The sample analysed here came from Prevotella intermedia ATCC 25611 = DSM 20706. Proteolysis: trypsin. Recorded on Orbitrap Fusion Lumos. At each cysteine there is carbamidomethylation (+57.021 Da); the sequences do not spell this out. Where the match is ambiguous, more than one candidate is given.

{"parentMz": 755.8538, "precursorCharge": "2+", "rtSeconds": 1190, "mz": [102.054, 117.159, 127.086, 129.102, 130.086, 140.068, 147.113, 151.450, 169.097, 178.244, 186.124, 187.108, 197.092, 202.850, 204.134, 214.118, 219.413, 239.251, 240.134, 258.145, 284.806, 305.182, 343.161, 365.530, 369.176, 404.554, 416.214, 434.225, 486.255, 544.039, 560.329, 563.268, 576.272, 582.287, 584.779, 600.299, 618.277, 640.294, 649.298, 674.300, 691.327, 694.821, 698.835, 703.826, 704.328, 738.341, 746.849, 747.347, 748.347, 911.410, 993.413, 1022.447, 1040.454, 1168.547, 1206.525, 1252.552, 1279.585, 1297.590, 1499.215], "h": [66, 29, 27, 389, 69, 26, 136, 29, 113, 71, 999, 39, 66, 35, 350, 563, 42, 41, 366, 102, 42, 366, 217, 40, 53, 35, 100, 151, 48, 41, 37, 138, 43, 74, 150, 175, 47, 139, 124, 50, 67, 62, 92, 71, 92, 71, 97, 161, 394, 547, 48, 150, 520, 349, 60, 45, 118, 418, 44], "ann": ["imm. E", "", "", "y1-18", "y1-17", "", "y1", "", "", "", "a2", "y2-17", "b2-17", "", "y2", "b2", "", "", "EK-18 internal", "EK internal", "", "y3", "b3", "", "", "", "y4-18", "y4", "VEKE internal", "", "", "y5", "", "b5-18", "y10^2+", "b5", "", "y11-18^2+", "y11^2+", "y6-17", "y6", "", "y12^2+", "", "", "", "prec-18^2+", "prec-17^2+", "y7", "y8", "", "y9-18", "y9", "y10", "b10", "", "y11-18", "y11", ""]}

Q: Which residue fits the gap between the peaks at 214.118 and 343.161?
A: That is a gap of 129.043, so it matches glutamate (E) (residue mass 129.043).

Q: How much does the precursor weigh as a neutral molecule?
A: By the relation M = (m/z − 1.00728) × 2, M is 1509.693 Da.

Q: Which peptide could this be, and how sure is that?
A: NVEKEYGQEETGK, firm, 99%

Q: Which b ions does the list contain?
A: b2, b3, b5 and b10.

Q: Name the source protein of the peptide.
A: non-specific protein-tyrosine kinase (CTM50_05580, A0A2D3NAV6), residues 7 to 19 (other genes whose proteins hold it: 6).

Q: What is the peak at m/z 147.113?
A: mz=147.113; ion=y1; description=the last residue (K), charge 1+